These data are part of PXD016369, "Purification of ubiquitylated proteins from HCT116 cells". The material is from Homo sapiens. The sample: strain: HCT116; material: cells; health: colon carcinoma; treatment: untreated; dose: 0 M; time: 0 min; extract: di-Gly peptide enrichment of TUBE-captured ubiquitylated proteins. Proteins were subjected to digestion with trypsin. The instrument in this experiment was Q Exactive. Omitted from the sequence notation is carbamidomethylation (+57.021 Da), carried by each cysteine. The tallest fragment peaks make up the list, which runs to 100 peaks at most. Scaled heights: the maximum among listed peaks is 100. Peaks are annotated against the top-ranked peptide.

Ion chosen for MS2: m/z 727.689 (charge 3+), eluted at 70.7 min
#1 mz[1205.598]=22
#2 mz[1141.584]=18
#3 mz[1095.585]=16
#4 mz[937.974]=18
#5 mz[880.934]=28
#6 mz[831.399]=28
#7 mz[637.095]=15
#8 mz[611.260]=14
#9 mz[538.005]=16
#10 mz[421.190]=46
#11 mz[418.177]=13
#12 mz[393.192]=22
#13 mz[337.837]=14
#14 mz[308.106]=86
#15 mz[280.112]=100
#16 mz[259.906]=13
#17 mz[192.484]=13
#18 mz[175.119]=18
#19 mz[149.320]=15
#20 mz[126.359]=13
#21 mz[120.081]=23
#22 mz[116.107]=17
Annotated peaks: 280.112 a2; 308.106 b2; 421.190 b3; 831.399 y14++; 880.934 y15++; 120.081 Imm-F; 1205.598 y9; 393.192 a3; 175.119 y1
Best candidate: CFIVGADNVGSK[GG]QM[Oxidation]QQIR
How sure: good
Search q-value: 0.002; Observed mass: 2180.045 Da